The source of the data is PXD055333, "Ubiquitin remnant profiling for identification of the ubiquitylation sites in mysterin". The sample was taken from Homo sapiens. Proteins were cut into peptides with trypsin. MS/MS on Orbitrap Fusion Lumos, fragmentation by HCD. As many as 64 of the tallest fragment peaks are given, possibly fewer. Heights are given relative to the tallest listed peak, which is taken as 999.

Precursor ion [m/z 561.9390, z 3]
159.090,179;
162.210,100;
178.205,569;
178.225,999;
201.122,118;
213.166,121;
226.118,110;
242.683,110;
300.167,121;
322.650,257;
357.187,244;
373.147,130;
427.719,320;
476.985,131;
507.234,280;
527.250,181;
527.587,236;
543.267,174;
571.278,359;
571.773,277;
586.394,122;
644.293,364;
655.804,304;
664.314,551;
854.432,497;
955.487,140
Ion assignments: {"y11^2": 664.314, "y7": 854.432, "y5": 644.293, "y10^2": 571.278, "y7^2": 427.719, "y11-17^2": 655.804, "y4": 507.234, "y5^2": 322.650, "b2": 357.187, "immonium W": 159.090, "b3": 543.267}
ID: NK[GG]WGETPLHTAC[Carbamidomethyl]R
How sure: firm, 99%
Theoretical neutral mass: 1682.7947 Da
Intensity explained: 50%
Cleavages seen: 5 of 12
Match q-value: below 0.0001
Observed mass: 1682.795 Da
Stretches of unproven order: N1-K2, G4-T6, P7-L8, T10-R13